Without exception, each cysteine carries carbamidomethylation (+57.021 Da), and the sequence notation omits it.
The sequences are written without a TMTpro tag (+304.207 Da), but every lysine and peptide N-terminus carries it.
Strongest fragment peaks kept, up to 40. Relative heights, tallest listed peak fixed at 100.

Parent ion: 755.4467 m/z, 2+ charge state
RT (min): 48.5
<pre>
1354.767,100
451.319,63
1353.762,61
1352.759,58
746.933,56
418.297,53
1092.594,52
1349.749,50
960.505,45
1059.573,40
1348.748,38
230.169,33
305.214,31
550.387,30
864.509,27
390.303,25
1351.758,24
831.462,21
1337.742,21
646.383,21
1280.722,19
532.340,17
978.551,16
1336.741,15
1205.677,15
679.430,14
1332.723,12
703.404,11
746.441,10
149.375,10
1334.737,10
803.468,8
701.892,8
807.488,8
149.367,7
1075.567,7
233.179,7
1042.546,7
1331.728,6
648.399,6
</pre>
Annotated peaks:
451.319  y1
550.387  y2
679.430  y3
807.488  y4
864.509  y5
978.551  y6
1092.594  y7
418.297  b1
532.340  b2
646.383  b3
703.404  b4
831.462  b5
960.505  b6
1059.573  b7
1075.567  y7-NH3
1042.546  b7-NH3
390.303  a1
803.468  a5
746.441  p-H2O++
746.933  p-NH3++
305.214  intact tag
Assignment: INNGQEVK
Reliability: 0.99
Calculated mass: 1508.8808 Da; Mass error: -1.3 ppm; Bond coverage: 7 of 7; Taxon: Homo sapiens; Residues the ladder does not order: none

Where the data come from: Sample: Homo sapiens. Recorded for this sample: strain: GSC456; material: glioblastoma stem cells; health: glioblastoma; fraction: 04. Protease for the digest: trypsin. For these measurements the instrument was Orbitrap Fusion Lumos and fragmentation was done by HCD.